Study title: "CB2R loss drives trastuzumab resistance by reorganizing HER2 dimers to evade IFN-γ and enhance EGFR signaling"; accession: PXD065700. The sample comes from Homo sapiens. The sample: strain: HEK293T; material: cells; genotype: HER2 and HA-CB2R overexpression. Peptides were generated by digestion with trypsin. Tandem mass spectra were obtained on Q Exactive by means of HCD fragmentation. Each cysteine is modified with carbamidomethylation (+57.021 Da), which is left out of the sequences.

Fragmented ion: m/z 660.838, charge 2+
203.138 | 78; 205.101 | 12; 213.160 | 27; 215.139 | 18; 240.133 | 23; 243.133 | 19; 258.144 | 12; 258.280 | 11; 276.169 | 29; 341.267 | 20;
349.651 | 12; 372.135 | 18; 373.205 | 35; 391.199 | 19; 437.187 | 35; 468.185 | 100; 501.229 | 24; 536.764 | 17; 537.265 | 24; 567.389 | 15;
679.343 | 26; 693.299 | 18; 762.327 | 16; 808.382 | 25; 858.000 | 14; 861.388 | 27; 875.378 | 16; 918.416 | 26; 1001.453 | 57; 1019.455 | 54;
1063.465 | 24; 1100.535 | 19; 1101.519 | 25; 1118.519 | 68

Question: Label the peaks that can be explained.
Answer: y2 (203.14) | b10 (1118.52) | b9-H2O (1001.45) | b9 (1019.46) | b2 (276.17) | b7 (861.39) | internal VL (213.16) | b8 (918.42) | b10-NH3 (1101.52) | b9-H2O^2+ (501.23) | internal VGT-H2O (240.13) | b10-H2O (1100.54) | b3 (391.20) | internal PNC (372.14) | b6 (762.33) | internal VGT (258.14)

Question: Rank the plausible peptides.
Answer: FKDPNCVGTVLA
Estimated confidence: secure, 99%

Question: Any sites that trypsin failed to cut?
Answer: The count is 1, after K2.

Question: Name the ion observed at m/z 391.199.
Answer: The identity of the m/z 391.199 peak is b3: the first 3 residues (FKD), charge 1+.